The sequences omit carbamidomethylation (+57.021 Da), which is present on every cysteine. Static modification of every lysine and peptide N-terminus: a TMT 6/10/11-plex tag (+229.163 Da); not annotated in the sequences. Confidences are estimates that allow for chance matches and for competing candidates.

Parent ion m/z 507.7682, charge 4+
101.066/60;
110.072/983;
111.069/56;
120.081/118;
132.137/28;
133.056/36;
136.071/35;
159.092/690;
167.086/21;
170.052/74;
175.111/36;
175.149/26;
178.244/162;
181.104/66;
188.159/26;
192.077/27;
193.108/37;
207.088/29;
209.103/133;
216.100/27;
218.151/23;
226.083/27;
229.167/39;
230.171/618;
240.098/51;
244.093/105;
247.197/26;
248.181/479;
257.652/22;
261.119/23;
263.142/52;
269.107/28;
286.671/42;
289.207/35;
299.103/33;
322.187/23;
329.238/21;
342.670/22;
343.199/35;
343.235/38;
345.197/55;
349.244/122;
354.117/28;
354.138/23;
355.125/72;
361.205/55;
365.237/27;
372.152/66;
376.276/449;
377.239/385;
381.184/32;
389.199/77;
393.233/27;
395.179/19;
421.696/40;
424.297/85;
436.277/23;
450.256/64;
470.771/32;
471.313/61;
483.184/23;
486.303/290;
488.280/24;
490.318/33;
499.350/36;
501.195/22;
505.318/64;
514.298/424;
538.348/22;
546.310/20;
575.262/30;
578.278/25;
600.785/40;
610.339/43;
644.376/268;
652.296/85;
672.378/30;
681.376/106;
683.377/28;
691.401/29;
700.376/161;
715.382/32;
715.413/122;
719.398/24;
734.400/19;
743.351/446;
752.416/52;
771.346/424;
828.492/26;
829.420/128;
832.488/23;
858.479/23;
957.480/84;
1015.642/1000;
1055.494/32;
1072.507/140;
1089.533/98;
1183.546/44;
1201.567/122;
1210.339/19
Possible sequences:
1. FHWEQDQIAHMK (very high)
Calculated mass: 2027.0453 Da
Explained intensity: 51%
Bonds covered: 10 of 11
Organism: Homo sapiens
Neutral mass: 2027.044 Da
Order not fixed by the main ion series: H10-M11
Peak annotations: 110.07: imm. H; 120.08: imm. F; 159.09: imm. W; 209.10: internal-AH; 230.17: intact tag; 244.09: internal-QD; 257.65: b2 2+; 269.11: internal-HM; 322.19: internal-IAH; 349.24: a1; 372.15: internal-QDQ; 376.28: y1; 377.24: b1; 486.30: a2; 501.20: internal-EQDQ; 514.30: b2; 600.79: b7 2+; 644.38: y3; 672.38: a3; 700.38: b3; 715.41: y4; 828.49: y5; 829.42: b4; 957.48: b5; 1072.51: b6; 1183.55: b7-NH3

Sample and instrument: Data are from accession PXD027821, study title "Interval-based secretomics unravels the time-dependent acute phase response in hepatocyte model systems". Sample origin: Homo sapiens. Recorded for this sample: material: secretome (cell culture supernatant). Digestion: trypsin. What were the spectra measured on? Q Exactive.